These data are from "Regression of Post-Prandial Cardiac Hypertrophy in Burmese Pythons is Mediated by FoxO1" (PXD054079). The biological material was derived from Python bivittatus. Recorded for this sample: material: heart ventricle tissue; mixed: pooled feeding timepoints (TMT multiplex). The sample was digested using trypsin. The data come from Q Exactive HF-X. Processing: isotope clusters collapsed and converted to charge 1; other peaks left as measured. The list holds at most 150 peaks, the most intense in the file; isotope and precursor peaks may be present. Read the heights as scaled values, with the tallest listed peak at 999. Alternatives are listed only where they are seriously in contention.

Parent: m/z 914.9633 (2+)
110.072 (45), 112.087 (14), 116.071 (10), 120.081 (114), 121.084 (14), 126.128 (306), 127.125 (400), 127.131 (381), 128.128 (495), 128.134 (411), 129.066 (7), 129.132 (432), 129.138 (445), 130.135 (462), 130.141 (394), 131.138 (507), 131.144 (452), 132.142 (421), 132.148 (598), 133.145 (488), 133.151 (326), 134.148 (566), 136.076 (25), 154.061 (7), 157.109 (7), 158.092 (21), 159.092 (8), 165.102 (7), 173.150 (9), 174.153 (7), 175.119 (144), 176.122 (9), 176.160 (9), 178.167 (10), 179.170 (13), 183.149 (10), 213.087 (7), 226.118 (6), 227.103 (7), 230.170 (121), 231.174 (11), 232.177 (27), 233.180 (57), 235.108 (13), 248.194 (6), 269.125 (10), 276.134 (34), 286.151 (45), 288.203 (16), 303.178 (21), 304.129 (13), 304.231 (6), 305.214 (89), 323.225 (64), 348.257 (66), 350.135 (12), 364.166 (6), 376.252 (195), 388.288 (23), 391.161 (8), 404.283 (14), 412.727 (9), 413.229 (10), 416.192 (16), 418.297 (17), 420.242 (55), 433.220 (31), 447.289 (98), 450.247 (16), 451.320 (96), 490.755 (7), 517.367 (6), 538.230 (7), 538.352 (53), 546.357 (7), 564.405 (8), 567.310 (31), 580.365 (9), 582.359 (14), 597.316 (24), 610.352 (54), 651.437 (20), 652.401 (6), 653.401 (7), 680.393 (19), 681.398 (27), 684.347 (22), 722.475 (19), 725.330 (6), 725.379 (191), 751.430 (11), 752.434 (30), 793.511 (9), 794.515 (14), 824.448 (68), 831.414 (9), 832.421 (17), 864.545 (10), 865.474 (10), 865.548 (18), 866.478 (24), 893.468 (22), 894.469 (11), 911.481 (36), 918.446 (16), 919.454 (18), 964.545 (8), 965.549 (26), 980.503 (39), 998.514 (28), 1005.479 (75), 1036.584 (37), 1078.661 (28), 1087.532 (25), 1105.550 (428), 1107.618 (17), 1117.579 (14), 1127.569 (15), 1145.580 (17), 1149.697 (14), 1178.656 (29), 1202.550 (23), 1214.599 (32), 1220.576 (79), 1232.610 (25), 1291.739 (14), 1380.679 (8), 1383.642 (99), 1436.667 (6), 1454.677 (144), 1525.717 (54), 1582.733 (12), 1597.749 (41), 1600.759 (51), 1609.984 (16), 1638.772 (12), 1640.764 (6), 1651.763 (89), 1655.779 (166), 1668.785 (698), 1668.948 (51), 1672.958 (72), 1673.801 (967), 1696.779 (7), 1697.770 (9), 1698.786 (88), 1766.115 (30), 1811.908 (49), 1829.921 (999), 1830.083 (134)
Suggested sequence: (tmtpro)-AAYDVSSFSFFQR (prob. 0.99)
PTMs: a TMTpro tag on the N-terminus
Calculated mass: 1827.9116 Da
Precursor mass error: +0.2 ppm
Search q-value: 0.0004
From protein: Synaptobrevin homolog YKT6 (YKT6, A0A9F2N4Y6)
Residues: 21-33
Protein's organism: Python bivittatus
Precursor neutral mass: 1827.912 Da
Order not shown by the fragments: none
Identified fragments:
175.119: y1
303.178: y2
450.247: y3
597.316: y4
684.347: y5
831.414: y6
918.446: y7
1005.479: y8
376.252: b1
447.289: b2
610.352: b3
725.379: b4
824.448: b5
911.481: b6
998.514: b7
1145.580: b8
1232.610: b9
157.109: y1-H2O
158.092: y1-NH3
286.151: y2-NH3
433.220: y3-NH3
1202.550: y10-NH3
893.468: b6-H2O
980.503: b7-H2O
1127.569: b8-H2O
1214.599: b9-H2O
348.257: a1
582.359: a3
1117.579: a8
350.135: int AYD
112.087: imm. R-NH3
120.081: imm. F
136.076: imm. Y
305.214: intact tag
126.128: tag reporter
127.125: tag reporter
127.131: tag reporter
128.128: tag reporter
128.134: tag reporter
129.132: tag reporter
129.138: tag reporter
130.135: tag reporter
130.141: tag reporter
131.138: tag reporter
131.144: tag reporter
132.142: tag reporter
132.148: tag reporter
133.145: tag reporter
133.151: tag reporter
134.148: tag reporter
121.084: imm. F iso1
176.122: y1 iso1
894.469: b6-H2O iso1
919.454: y7 iso1